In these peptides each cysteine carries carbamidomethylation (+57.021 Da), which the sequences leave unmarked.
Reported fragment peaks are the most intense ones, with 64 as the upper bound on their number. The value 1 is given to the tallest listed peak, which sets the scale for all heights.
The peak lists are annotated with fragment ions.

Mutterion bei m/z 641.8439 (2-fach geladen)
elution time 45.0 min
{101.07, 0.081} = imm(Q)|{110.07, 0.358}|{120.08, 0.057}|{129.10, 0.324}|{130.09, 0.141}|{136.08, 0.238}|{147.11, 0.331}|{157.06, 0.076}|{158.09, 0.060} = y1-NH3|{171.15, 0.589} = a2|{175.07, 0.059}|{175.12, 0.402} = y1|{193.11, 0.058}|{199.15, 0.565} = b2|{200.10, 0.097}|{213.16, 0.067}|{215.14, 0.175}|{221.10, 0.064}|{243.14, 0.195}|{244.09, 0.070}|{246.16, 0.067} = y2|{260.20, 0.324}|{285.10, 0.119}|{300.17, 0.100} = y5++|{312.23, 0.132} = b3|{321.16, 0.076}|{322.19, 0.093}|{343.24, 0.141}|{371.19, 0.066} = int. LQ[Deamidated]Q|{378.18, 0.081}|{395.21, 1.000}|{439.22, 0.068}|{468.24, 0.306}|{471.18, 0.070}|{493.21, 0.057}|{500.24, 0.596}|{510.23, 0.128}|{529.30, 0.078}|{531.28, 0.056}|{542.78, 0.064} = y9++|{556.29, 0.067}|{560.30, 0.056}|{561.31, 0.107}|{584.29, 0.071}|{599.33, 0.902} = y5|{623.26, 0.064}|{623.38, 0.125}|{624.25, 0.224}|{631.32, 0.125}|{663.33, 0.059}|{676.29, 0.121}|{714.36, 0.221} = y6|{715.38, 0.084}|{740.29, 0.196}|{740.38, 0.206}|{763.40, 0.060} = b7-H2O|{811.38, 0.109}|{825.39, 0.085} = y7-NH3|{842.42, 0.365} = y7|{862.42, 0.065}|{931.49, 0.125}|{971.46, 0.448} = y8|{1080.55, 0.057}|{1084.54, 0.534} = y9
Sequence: VVLQ[Deamidated]QDPQQAR
Match probability: 0.99
Elemental formula: C54H91N17O19
Calculated mass: 1281.6677 Da
Mass error: +4.3 ppm
Source protein: Periplakin (PPL, O60437)
Organism: Homo sapiens

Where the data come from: Origin (species): Homo sapiens. Sample conditions: material: saliva; clinical group: healthy. Proteins were digested with trypsin. The data were collected using HCD fragmentation.